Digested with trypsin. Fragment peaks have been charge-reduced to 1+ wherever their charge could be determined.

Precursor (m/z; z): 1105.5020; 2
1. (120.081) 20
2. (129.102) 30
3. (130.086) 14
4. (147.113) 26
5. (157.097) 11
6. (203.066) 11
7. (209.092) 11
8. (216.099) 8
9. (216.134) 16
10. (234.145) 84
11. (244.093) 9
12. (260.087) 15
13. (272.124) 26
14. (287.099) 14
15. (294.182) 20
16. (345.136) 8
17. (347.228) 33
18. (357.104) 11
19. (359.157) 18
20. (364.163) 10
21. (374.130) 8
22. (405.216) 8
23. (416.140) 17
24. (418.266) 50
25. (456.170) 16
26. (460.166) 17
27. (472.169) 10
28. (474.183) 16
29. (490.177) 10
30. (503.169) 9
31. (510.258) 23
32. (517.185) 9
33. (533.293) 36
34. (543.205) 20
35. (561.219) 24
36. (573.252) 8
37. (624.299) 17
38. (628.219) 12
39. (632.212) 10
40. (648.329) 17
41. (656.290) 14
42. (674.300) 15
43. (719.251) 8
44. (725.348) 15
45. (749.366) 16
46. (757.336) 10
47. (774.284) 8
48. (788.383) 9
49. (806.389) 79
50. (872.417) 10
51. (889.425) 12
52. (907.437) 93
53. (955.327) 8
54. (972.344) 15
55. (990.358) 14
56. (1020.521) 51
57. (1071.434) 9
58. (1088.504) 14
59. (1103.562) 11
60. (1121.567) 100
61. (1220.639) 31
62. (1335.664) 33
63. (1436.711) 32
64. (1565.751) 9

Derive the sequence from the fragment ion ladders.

The precursor at m/z 1105.5020, charge 2+, has a neutral mass of 2208.989 Da.

Starting from water plus a proton (19.018), the y series reads from the C-terminus:
y1 147.113: +128.095 = K
y2 234.145: +87.032 = S
y3 347.228: +113.083 = L/I
y4 418.266: +71.038 = A
y5 533.293: +115.027 = D
y7 749.366: +216.073 = a gap that may be D + T, or E + S (this step gives no order)
y8 806.389: +57.023 = G
y9 907.437: +101.048 = T
y10 1020.521: +113.084 = L/I
y11 1121.567: +101.046 = T
y12 1220.639: +99.072 = V
y13 1335.664: +115.025 = D
y14 1436.711: +101.047 = T
y15 1565.751: +129.040 = E
Last y ion to whole peptide (MH+): 644.25 = residues not identified by this step

b ladder, read from the N-terminal end, beginning with a proton (1.007):
b 157.097: +156.090 = a gap that may be R, or G + V (this step gives no order)
b 272.124: +115.027 = D
b 359.157: +87.033 = S
b 474.183: +115.026 = perhaps D
b 774.284: +300.101 = residues not identified by this step
b 990.358: +216.074 = a gap that may be D + T, or E + S (this step gives no order)

Given the precursor mass, the b ion at 474.183 and the y ion at 1565.751 break bonds that are 171.07 apart: a gap that may be G + N (this step gives no order)

Together the steps give (156.090 Da)DS(115.026 Da)(171.07 Da)ETDVTLTG(216.073 Da)DALSK, with each open stretch written as its mass. Read L as L or I.

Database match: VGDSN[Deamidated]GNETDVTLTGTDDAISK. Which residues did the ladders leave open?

156.090 Da is VG, whose residues add up to 156.090.
115.026 Da is N[Deamidated], whose residues add up to 115.027.
171.07 Da is GN, whose residues add up to 171.064.
216.073 Da is TD, whose residues add up to 216.075.
The peptide's calculated mass is 2208.987 Da.

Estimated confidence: 0.98
Fragment annotation: 147.113 -> y1; 234.145 -> y2; 347.228 -> y3; 418.266 -> y4; 533.293 -> y5; 749.366 -> y7; 806.389 -> y8; 907.437 -> y9; 1020.521 -> y10; 1121.567 -> y11; 1220.639 -> y12; 1335.664 -> y13; 1436.711 -> y14; 1565.751 -> y15; 157.097 -> b2; 272.124 -> b3; 359.157 -> b4; 474.183 -> b5; 774.284 -> b8; 990.358 -> b10; 130.086 -> y1-NH3; 216.134 -> y2-H2O; 788.383 -> y8-H2O; 889.425 -> y9-H2O; 1103.562 -> y11-H2O; 456.170 -> b5-H2O; 628.219 -> b7-NH3; 129.102 -> a2; 203.066 -> int. DS; 216.099 -> int. NE-CO; 244.093 -> int. NE; 260.087 -> int. GDS; 287.099 -> int. N[Deamidated]GN; 374.130 -> int. SN[Deamidated]GN; 416.140 -> int. N[Deamidated]GNE; 460.166 -> int. NETD